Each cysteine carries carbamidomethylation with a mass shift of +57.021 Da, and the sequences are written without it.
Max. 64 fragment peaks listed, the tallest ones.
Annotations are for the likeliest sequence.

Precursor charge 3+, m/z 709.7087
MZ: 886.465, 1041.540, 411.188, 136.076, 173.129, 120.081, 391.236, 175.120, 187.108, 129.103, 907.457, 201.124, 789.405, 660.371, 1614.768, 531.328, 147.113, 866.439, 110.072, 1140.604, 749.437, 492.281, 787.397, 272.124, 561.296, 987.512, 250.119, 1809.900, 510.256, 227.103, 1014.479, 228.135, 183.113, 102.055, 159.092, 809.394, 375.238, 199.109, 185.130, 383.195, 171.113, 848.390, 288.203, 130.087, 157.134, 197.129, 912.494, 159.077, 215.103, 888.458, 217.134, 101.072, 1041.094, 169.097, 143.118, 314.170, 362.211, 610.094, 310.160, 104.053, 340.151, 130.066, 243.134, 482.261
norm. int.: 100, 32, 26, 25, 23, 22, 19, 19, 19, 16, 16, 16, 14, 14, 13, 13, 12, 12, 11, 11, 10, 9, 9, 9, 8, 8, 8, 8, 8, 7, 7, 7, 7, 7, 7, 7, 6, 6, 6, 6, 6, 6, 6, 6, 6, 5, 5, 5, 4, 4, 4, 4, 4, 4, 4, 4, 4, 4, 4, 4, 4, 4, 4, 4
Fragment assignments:
102.055,imm E
110.072,imm H
136.076,imm Y
157.134,internal-LA-CO
169.097,internal-VS-H2O
171.113,internal-TP-CO
173.129,a2
175.120,y1
183.113,b2-H2O
185.130,internal-LA
187.108,internal-VS
199.109,internal-TP
201.124,b2
227.103,internal-PE
288.203,y2
375.238,y3
531.328,y5
660.371,y6
749.437,b8
789.405,y7
886.465,y8
907.457,y17^2+
912.494,b9
987.512,y9
1041.540,b10
1140.604,b11
Candidate peptides:
* SILAAHGVYEVTPEEGVSLR [almost certain, 99%]
Chemical formula: C94H151N25O31
Monoisotopic mass: 2126.1008 Da
Error: +1.6 ppm
Intensity explained: 57%
Cleavages seen: 13 of 19
Taxon: Trypanosoma brucei
Observed mass: 2126.104 Da
Residues whose order the peaks leave open: S1-I2, A4-V8, G16-V17

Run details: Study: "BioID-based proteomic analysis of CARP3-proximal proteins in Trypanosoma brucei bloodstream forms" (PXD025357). The sample was obtained from Trypanosoma brucei. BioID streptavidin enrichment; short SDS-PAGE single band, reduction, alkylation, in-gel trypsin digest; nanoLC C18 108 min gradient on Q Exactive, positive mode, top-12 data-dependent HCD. The sample: material: cells; time: bloodstream form. Protease for the digest: trypsin. The measurements were made on Q Exactive. The peak lists were processed by MaxQuant, which moves fragments of known charge to their 1+ m/z.